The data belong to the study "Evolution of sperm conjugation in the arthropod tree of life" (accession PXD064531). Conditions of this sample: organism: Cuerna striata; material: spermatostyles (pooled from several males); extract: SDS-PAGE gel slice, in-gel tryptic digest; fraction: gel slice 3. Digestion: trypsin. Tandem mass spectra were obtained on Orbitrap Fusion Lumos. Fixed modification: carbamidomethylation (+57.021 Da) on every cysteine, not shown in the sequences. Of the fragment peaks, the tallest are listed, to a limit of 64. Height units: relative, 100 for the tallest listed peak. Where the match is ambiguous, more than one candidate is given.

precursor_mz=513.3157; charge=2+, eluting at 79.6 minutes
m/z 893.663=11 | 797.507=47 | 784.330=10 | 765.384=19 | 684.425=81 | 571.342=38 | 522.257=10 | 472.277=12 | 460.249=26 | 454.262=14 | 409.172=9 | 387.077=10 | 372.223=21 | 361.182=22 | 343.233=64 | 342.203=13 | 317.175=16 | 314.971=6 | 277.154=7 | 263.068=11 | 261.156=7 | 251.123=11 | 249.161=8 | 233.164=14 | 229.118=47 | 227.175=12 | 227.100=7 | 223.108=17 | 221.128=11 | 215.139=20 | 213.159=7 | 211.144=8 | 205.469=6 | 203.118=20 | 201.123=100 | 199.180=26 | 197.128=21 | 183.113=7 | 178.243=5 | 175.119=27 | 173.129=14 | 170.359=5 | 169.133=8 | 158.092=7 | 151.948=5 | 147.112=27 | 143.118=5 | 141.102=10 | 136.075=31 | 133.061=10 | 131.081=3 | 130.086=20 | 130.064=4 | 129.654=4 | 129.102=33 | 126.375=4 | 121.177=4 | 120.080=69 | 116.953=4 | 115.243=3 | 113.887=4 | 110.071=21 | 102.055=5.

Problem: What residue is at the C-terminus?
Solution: It is lysine (K).

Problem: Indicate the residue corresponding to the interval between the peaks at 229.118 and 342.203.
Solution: Spacing 113.085 -> leucine or isoleucine (L/I), residue mass 113.084.

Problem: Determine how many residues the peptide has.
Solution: Number of residues: 9.

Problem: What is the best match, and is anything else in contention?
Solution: DLIIVEPVK
Match probability: 0.99

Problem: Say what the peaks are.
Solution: {"147.112": "y(1)", "343.233": "y(3)", "472.277": "y(4)", "571.342": "y(5)", "684.425": "y(6)", "797.507": "y(7)", "229.118": "b(2)", "342.203": "b(3)", "129.102": "y(1)-H2O", "130.086": "y(1)-NH3", "454.262": "y(4)-H2O", "201.123": "a(2)", "169.133": "int. PV-CO", "197.128": "int. PV", "199.180": "int. LI-CO", "213.159": "int. IV", "227.100": "int. EP", "227.175": "int. LI", "102.055": "immonium E"}

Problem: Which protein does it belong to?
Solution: Proton-coupled zinc antiporter SLC30A9, mitochondrial (g.15190, A0A1B6GDF3, Cuerna arida), residues 37 to 45.

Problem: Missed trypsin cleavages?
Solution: Missed sites: 0.

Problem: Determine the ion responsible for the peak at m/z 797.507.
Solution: What appears at m/z 797.507 is y(7), namely the last 7 residues (IIVEPVK), charge 1+.

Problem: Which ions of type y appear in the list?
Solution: y1, y3, y4, y5, y6 and y7.